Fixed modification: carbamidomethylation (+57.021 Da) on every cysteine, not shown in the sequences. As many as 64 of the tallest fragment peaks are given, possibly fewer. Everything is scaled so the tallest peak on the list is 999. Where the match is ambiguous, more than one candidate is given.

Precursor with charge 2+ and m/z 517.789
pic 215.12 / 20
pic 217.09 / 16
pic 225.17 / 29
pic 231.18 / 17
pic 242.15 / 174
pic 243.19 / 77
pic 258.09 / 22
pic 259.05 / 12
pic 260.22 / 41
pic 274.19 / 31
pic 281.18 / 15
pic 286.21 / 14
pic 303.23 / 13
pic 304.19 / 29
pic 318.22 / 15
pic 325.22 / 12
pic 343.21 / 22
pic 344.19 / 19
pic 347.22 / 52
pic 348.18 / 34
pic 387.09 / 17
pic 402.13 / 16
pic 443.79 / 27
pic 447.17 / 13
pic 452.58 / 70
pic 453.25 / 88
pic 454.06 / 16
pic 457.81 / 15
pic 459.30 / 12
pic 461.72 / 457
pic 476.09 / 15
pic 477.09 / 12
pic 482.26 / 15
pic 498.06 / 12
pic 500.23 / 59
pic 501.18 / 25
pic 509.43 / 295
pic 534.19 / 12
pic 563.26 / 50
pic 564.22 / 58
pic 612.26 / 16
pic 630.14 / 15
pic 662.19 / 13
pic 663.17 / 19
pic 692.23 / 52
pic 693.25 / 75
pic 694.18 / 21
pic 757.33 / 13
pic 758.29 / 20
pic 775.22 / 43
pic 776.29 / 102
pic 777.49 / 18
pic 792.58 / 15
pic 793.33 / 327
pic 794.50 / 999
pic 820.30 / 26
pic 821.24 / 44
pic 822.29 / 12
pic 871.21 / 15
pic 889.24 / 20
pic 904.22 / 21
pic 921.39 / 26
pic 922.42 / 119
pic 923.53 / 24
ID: IKTESESLK
Reliability: 99%
Other contenders: none close
Mods: none | Formula: C44H79N11O17 | Calculated monoisotopic mass: 1033.5655 Da | Backbone bonds with an ion: 6 of 8 | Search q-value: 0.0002 | Species: Bacillus subtilis | Stretches of unproven order: S5-E6, L8-K9
Assignments:
225.17	b_2-NH3
242.15	b_2
260.22	y_2
343.21	b_3
347.22	y_3
461.72	y_8++
563.26	y_5
692.23	y_6
758.29	b_7-NH3
776.29	y_7-NH3
777.49	y_7-NH3 13C
793.33	y_7
921.39	y_8

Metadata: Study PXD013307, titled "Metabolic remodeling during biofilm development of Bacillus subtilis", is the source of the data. The sample originates from Bacillus subtilis subsp. subtilis NCIB 3610 = ATCC 6051 = DSM 10. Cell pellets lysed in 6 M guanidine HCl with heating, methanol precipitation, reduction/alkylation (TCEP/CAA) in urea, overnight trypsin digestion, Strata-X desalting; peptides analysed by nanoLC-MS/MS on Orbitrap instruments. The sample: strain: NCIB 3610; material: pellicle biofilm cells; time: 28 h. The peptides come from proteins digested with trypsin. The fragments were produced by HCD. MS2 resolution: low (0.5 m/z tolerance).